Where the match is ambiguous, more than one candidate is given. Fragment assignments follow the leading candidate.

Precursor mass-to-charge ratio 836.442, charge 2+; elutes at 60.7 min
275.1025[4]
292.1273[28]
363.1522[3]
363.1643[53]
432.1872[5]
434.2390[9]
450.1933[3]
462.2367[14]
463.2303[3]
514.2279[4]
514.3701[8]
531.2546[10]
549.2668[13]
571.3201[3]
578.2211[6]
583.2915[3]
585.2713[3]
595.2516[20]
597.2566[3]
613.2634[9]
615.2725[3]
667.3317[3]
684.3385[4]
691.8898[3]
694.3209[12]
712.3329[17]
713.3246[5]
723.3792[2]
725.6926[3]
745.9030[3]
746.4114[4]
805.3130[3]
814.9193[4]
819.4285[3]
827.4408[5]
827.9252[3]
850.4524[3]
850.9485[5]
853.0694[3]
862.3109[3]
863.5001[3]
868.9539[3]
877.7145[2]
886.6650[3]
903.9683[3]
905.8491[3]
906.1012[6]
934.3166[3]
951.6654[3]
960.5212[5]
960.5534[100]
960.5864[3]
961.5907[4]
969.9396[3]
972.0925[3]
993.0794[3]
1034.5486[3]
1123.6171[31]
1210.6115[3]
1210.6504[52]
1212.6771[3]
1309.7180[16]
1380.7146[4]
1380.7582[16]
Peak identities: y4+ at 514.3701; y7+ +FSD at 863.5001; y8+ +P at 960.5534; y9+ +Y at 1123.6171; y10+ +S at 1210.6504; y11+ +V at 1309.7180; y12+ +A at 1380.7582; b2+ +YQ at 292.1273; b3+ +A at 363.1643; b4+ +V at 462.2367; b5+ +S at 549.2668; b6+ +Y at 712.3329; y13-H2O++ at 745.9030; b2-NH3+ at 275.1025; b5-H2O+ at 531.2546; b6-H2O+ at 694.3209; a4+ at 434.2390; a6+ at 684.3385; precursor-H2O++ at 827.4408; precursor-NH3++ at 827.9252; y13-H2O++ iso1 at 746.4114
Peptide call: YQAVSYPFSDLLIR
Probability correct: 0.99
Modifications: none
Molecular formula: C79H118N18O22
Bonds covered: 7 of 13
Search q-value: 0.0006
Organism: Candidatus Lokiarchaeum
Observed mass: 1670.869 Da
Stretches of unproven order: Y1-Q2, F8-D10, L11-R14

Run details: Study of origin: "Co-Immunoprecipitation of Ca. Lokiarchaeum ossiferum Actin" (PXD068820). Organism(s): Candidatus Lokiarchaeum ossiferum. The sample: material: formaldehyde-crosslinked cell lysate; treatment: IgG beads (control); extract: immunoprecipitation, on-bead digest. Digestion was done with trypsin. Analysis was carried out on timsTOF HT.